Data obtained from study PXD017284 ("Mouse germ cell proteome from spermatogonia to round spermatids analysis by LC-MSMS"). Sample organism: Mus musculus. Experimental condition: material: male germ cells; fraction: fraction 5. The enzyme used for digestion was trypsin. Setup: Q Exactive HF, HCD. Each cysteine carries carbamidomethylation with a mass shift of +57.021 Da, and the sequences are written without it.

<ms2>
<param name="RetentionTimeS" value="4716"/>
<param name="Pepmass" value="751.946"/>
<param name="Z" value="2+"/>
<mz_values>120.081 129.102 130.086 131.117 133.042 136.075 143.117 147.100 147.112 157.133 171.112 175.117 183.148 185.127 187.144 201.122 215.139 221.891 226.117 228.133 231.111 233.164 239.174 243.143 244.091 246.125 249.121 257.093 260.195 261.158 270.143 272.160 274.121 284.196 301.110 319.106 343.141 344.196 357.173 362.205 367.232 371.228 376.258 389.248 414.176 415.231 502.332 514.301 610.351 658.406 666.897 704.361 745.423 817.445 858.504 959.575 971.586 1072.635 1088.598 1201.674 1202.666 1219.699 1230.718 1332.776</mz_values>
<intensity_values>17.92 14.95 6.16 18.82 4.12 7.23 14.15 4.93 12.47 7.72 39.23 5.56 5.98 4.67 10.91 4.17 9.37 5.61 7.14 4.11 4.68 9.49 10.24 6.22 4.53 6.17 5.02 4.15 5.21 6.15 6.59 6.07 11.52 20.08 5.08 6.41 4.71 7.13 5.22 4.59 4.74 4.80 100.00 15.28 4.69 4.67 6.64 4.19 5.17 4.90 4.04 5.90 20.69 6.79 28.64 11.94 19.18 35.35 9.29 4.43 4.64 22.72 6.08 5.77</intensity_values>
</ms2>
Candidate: VAIFTLINEINKK
Chance of being right: 0.99
Modifications: none
Explained intensity: 57%
Bond coverage: 9 of 12
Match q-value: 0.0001
Organism: Mus musculus
Residues whose order the peaks leave open: V1-A2, N8-E9, N11-K12
Peaks accounted for:
b2+ 171.112
y9+ 1072.635
y7+ 858.504
y10+ 1219.699
y6+ 745.423
b3+ 284.196
y8+ 971.586
imm F 120.081
y3+ 389.248
y1-H2O+ 129.102
a2+ 143.117
y1+ 147.112
internal TL-CO 187.144
internal IF-CO 233.164
internal TL 215.139
internal AI-CO 157.133
internal IFT-H2O 344.196
y4+ 502.332
internal NK 243.143
y1-NH3+ 130.086
internal IF 261.158
y11+ 1332.776
internal INE 357.173
y10++ 610.351
internal FT 249.121
internal FT-H2O 231.111
internal AI 185.127
y10-NH3+ 1202.666
internal IFT 362.205
internal NE 244.091
y10-H2O+ 1201.674
b5-H2O+ 514.301
internal IN 228.133
y11++ 666.897